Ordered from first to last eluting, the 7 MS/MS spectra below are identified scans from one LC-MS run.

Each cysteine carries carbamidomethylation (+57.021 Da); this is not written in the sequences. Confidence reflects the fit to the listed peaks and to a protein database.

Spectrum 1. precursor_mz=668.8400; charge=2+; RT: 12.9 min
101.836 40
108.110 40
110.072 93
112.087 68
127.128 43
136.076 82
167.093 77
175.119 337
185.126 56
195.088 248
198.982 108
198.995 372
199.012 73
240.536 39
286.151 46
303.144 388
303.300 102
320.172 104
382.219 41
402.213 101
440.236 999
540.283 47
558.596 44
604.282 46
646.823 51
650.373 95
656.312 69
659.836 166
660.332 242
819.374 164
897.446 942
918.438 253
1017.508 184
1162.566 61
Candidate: YRVVYTDHQR
P(correct): 99%
Explained intensity: 74% | Neutral mass: 1335.665 Da
Peak annotations:
y1	175.12
y3	440.24
y5	656.31
y6	819.37
y7	918.44
y8	1017.51
b2	320.17
b7	897.45
b9	1162.57
y2-17	286.15
b2-17	303.14
b3-17	402.21
precursor-18^2	659.84
precursor-17^2	660.33
imm H	110.07
imm R-17	112.09
imm Y	136.08

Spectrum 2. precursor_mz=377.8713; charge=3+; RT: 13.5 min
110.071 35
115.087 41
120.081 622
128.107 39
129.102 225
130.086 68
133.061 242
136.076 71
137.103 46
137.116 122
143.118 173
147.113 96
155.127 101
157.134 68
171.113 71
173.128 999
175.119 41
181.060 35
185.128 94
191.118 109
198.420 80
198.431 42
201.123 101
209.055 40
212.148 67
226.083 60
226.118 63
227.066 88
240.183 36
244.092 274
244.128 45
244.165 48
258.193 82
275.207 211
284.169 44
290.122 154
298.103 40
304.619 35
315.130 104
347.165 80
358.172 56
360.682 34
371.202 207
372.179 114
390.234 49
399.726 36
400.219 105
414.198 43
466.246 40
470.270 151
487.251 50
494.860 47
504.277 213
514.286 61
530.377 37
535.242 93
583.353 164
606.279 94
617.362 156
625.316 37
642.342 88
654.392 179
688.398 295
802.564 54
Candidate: SLDQAINDKK
P(correct): 99%
Explained intensity: 39% | Source protein: Structural maintenance of chromosomes protein 3 (SMC3, Q9UQE7) | Protein positions: 401-410 | Neutral mass: 1130.592 Da
Peak annotations:
y1	147.11
y2	275.21
y3	390.23
y4	504.28
y5	617.36
y6	688.40
y8^2	466.25
b2	201.12
y1-18	129.10
y1-17	130.09
y4-17	487.25
y4-17^2	244.13
y7-18^2	399.73
y7-17^2	400.22
a2	173.13
internal-DQA	315.13
internal-NDK	358.17
internal-AIND	414.20

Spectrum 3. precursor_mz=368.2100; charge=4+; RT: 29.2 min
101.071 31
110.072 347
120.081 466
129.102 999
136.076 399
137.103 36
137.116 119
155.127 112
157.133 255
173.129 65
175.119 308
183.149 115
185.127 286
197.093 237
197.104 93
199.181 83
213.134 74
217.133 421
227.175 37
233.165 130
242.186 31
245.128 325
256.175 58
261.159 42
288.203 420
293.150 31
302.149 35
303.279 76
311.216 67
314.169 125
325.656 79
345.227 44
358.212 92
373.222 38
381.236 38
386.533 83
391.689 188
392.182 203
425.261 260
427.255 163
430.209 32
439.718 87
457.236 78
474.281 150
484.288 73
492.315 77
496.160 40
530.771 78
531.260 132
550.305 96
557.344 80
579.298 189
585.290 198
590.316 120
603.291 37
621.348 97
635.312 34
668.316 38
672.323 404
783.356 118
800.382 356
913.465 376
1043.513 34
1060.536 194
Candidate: ALKPFLQSCHLR
P(correct): 90%
Explained intensity: 61% | Source protein: Cyanocobalamin reductase / alkylcobalamin dealkylase (MMACHC, Q9Y4U1) | Protein positions: 62-73 | Neutral mass: 1468.811 Da
Peak annotations:
y1	175.12
y2	288.20
y3	425.26
y3^2	213.13
y4	585.29
y4^2	293.15
y5	672.32
y6	800.38
y7	913.47
y7^2	457.24
y8	1060.54
y8^2	530.77
y9^2	579.30
y9^3	386.53
b2	185.13
b5	557.34
y6-17	783.36
y6-18^2	391.69
y6-17^2	392.18
y8-17	1043.51
a2	157.13
internal-PF-28	217.13
internal-FL-28	233.17
internal-LK	242.19
internal-PF	245.13
internal-FL	261.16
internal-PFL	358.21
internal-KPF	373.22
imm Q	101.07
imm H	110.07
imm F	120.08

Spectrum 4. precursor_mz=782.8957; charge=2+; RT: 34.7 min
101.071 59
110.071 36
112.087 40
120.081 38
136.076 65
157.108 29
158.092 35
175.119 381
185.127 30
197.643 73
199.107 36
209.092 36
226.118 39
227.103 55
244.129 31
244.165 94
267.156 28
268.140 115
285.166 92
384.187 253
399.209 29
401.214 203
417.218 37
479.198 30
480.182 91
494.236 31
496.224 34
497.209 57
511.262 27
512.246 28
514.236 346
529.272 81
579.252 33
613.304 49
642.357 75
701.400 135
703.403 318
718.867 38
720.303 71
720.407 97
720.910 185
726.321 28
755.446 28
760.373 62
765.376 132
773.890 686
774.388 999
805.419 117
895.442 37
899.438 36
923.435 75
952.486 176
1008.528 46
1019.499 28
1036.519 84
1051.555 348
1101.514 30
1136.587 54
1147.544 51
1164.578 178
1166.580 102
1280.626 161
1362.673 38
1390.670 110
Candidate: QRNDVFYLQPER
P(correct): 99%
Explained intensity: 78% | Source protein: Zinc finger MYM-type protein 4 (ZMYM4, Q5VZL5) | Protein positions: 1486-1497 | Neutral mass: 1563.777 Da
Peak annotations:
y1	175.12
y3	401.21
y4	529.27
y5	642.36
y6	805.42
y7	952.49
y8	1051.56
y9	1166.58
y10	1280.63
y11^2	718.87
b2	285.17
b3	399.21
b4	514.24
b5	613.30
b6	760.37
b7	923.44
b8	1036.52
b9	1164.58
b11	1390.67
y1-18	157.11
y1-17	158.09
y3-17	384.19
y4-18	511.26
y4-17	512.25
b2-18	267.16
b2-17	268.14
b4-18	496.22
b4-17	497.21
b8-17	1019.50
b9-17	1147.54
a1	101.07
a7	895.44
a8	1008.53
a9	1136.59
a11	1362.67
precursor-18^2	773.89
precursor-17^2	774.39
internal-PE-28	199.11
internal-PE-18	209.09
internal-QP	226.12
internal-PE	227.10
imm R-17	112.09
imm F	120.08
imm Y	136.08

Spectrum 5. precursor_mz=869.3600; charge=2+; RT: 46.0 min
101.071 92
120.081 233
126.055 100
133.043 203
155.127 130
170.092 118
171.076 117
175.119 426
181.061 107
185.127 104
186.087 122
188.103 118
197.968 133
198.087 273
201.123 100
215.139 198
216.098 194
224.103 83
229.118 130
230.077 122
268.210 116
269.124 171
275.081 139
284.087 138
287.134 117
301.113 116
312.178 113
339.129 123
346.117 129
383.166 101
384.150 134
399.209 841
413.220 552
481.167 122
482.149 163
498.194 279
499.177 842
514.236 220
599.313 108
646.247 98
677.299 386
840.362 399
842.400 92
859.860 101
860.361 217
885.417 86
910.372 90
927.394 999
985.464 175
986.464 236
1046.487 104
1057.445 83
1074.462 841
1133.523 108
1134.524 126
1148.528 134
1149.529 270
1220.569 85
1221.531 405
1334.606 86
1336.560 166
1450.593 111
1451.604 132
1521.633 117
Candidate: QSANDFFSYYDSHR selected as M+1
P(correct): 90%
Explained intensity: 65% | Source protein: Nuclear pore complex protein Nup205 (NUP205, Q92621) | Protein positions: 1821-1834 | Neutral mass: 1736.705 Da (M+1 peak)
Peak annotations:
y1	175.12
y2	312.18
y3	399.21
y4	514.24
y5	677.30
y6	840.36
y7	927.39
y8	1074.46
y9	1221.53
y10	1336.56
y11	1450.59
y12	1521.63
b2	216.10
b3	287.13
y7-17	910.37
y8-17	1057.45
b2-18	198.09
b3-18	269.12
b4-18	383.17
b4-17	384.15
b5-18	498.19
b5-17	499.18
b6-17	646.25
a1	101.07
a2	188.10
precursor-18^2	859.86
precursor-17^2	860.36
internal-AN	186.09
internal-ND	230.08
internal-AND	301.11
imm F	120.08
y11 isotope	1451.60

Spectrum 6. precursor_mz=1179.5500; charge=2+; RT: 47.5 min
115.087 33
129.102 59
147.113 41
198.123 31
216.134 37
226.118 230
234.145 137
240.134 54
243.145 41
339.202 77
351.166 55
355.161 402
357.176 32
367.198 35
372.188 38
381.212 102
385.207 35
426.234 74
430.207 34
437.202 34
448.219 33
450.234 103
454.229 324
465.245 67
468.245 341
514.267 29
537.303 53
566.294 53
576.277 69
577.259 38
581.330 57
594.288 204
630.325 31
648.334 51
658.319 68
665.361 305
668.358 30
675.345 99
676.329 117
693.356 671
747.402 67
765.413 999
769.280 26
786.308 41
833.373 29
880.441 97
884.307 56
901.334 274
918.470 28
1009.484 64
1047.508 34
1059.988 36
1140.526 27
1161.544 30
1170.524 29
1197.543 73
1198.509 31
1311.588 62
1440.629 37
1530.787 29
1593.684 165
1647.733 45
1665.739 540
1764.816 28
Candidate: (pyro)-QKPQEVPQENGMEDPSISFSK
P(correct): 99%
Explained intensity: 84% | Source protein: Nucleolar protein 56 (NOP56, O00567) | Protein positions: 485-505 | Neutral mass: 2357.085 Da
Peak annotations:
y1	147.11
y2	234.15
y3	381.21
y4	468.25
y5	581.33
y6	668.36
y7	765.41
y8	880.44
y9	1009.48
y10	1140.53
y11	1197.54
y12	1311.59
y13	1440.63
y15	1665.74
y15^2	833.37
y16	1764.82
y19^2	1059.99
b2	240.13
b4	465.25
b5	594.29
b6	693.36
b8	918.47
b9	1047.51
b10	1161.54
b14	1593.68
y1-18	129.10
y2-18	216.13
y4-18	450.23
y7-18	747.40
y15-18	1647.73
b4-17	448.22
b5-18	576.28
b5-17	577.26
b6-18	675.35
b6-17	676.33
a5	566.29
a6	665.36
internal-PQ-28	198.12
internal-PQ	226.12
internal-PQE	355.16
internal-QEV	357.18
internal-PSIS	385.21
internal-PQEV	454.23

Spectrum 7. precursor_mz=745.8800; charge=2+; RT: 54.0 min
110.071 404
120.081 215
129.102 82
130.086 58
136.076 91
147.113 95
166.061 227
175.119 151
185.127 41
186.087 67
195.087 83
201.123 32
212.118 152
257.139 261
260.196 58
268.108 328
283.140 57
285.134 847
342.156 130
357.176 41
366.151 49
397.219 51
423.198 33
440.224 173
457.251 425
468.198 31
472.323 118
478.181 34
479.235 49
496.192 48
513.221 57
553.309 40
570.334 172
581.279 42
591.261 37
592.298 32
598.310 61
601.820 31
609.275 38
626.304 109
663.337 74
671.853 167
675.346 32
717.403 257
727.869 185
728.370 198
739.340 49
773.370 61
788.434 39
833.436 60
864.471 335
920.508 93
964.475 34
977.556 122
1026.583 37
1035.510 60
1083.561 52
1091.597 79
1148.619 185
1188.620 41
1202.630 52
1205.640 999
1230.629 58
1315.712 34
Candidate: FHGGNLFFLPGGAR selected as M+1
P(correct): 90%
Explained intensity: 68% | Source protein: FAD-linked sulfhydryl oxidase ALR (GFER, P55789) | Protein positions: 10-23 | Neutral mass: 1489.745 Da (M+1 peak)
Peak annotations:
y1	175.12
y5	457.25
y6	570.33
y7	717.40
y8	864.47
y9	977.56
y10	1091.60
y11	1148.62
y12	1205.64
y13^2	671.85
b2	285.13
b3	342.16
b5	513.22
b6	626.30
b7	773.37
y5-17	440.22
y6-17	553.31
y12-17	1188.62
y13-17^2	663.34
b5-17	496.19
b6-17	609.28
a2	257.14
a6	598.31
internal-GGA	186.09
internal-HG	195.09
internal-PGGA	283.14
internal-HGGN	366.15
imm H	110.07
imm F	120.08

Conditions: This one is from Homo sapiens. Conditions of this sample: strain: HEK293; material: cells; extract: total proteome; method: SILAC labelling; fraction: 13. The proteins underwent trypsin digestion. Fragmentation = HCD.